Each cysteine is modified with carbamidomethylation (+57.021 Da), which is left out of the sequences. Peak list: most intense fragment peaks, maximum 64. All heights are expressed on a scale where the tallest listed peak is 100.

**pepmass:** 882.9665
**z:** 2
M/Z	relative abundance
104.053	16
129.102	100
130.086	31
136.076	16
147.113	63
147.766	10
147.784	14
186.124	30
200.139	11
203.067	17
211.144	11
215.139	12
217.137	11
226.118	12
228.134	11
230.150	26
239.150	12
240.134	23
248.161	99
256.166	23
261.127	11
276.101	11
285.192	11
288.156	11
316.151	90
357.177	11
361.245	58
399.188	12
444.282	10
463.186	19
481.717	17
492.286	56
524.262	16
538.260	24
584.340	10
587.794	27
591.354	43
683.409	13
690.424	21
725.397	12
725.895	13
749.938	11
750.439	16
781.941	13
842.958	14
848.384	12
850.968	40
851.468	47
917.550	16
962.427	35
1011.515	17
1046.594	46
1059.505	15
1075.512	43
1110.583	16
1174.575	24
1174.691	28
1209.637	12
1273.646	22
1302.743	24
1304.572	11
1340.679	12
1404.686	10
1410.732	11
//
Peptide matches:
* SDLM(ox)QKENIVVMLTK (0.99)
Calculated monoisotopic mass: 1763.9161 Da
Precursor mass error: +1.3 ppm
Intensity explained: 82%
Fragment matches: imm. M (104.053), y1-H2O (129.102), y1-NH3 (130.086), y1 (147.113), NI-CO internal (200.139), b2 (203.067), LT internal (215.139), NI internal (228.134), y2-H2O (230.150), y2 (248.161), LM(ox) internal (261.127), M(ox)Q internal (276.101), a3 (288.156), b3 (316.151), ENI internal (357.177), y3 (361.245), b4-CH4SO (399.188), b4 (463.186), b8²⁺ (481.717), y4 (492.286), b9²⁺ (538.260), b10²⁺ (587.794), y5 (591.354), y6 (690.424), y12²⁺ (725.397), y12²⁺ isotope (725.895), y13-CH4SO²⁺ (749.938), y13-CH4SO²⁺ isotope (750.439), y13²⁺ (781.941), b7 (848.384), parent-CH4SO²⁺ (850.968), parent-CH4SO²⁺ isotope (851.468), y8 (917.550), b8 (962.427), b9-CH4SO (1011.515), y9 (1046.594), b9 (1075.512), b10-CH4SO (1110.583), b10 (1174.575), y10 (1174.691), b11-CH4SO (1209.637), b11 (1273.646), y11 (1302.743), b12-CH4SO (1340.679), b12 (1404.686)

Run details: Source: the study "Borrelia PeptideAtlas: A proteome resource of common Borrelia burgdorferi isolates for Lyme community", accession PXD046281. Organism: Borreliella burgdorferi. Sample conditions: run type: fraction series; strain: B31-5A4; extract: total proteome, high pH reversed-phase fractionation; fraction: fraction 8.